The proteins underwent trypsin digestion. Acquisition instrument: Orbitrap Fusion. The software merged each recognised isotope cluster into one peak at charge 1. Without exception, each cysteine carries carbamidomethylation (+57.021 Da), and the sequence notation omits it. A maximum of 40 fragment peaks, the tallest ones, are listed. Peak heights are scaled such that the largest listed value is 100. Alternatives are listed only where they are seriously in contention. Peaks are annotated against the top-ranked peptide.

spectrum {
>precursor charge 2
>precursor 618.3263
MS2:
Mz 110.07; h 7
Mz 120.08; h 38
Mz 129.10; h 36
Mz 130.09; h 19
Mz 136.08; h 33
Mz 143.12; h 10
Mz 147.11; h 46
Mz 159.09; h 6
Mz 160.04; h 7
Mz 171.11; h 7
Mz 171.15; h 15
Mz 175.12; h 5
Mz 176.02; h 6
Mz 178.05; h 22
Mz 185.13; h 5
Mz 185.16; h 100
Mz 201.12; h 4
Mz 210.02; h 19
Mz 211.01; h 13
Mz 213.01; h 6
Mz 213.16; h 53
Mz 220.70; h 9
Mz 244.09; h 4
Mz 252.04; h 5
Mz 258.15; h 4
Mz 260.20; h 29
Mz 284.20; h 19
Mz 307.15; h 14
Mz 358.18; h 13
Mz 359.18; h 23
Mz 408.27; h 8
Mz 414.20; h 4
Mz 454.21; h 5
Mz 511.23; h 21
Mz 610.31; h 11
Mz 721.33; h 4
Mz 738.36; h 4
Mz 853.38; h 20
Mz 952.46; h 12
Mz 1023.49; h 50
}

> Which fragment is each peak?
a2 185.16; b2 213.16; y9 1023.49; y1 147.11; imm F 120.08; y1-H2O 129.10; y4 511.23; y7 853.38; b3 284.20; y1-NH3 130.09; y2 307.15; y8 952.46; y5 610.31; int(AV-CO) 143.12; int(AV) 171.11; y3 454.21; int(IA) 185.13; int(DQ) 244.09; y6-NH3 721.33; y6 738.36; int(AVDQ) 414.20

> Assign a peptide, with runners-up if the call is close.
VIAVDQVGFCK
P(correct): 99%
Could also be: none found

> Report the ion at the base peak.
At m/z 185.16 the ion is a2, which denotes the first 2 residues (VI), charge 1+, minus CO.